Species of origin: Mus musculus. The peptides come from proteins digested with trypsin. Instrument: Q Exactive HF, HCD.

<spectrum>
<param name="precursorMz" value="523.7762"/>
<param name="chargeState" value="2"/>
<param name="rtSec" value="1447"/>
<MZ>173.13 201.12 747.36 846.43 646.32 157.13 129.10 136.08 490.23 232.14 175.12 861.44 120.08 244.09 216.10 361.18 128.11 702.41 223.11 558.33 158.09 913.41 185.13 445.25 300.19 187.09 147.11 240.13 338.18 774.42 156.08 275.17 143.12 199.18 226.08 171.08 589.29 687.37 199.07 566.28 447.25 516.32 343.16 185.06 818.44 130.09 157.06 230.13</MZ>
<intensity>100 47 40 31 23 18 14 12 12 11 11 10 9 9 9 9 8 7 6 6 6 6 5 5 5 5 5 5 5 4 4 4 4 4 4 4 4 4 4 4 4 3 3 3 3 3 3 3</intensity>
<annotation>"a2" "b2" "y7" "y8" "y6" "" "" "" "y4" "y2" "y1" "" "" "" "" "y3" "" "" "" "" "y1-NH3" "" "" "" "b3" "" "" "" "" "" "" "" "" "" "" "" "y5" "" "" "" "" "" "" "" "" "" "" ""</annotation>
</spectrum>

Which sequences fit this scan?
SIVTGVEEGR, probability 99%

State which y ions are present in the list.
y1, y2, y3, y4, y5, y6, y7 and y8.

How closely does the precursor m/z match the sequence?
We calculate m/z 523.7775, so the error is -2.4 ppm.

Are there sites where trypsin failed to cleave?
None.